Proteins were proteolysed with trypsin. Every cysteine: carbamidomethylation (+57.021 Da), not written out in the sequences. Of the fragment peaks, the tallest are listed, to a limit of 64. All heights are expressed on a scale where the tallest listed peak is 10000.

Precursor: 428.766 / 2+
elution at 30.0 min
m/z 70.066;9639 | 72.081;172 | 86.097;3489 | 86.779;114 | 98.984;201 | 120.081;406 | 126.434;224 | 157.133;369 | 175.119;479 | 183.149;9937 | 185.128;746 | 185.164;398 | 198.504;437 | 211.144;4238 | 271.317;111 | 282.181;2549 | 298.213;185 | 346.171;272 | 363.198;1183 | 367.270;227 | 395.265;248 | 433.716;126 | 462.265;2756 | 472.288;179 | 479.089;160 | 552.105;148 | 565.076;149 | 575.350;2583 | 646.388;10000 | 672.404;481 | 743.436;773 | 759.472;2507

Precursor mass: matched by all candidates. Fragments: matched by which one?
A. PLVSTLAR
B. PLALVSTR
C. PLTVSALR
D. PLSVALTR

The answer is B. b and y ions matched to peaks: 4 for A, 9 for B, 4 for C and 4 for D.

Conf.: high, 99%
What each peak is:
70.066 imm P
72.081 imm V
86.097 imm L/I
157.133 LA-CO internal
175.119 y1
183.149 a2
185.128 LA internal
211.144 b2
282.181 b3
298.213 LAL internal
346.171 y3-NH3
363.198 y3
367.270 a4
395.265 b4
462.265 y4
575.350 y5
646.388 y6
759.472 y7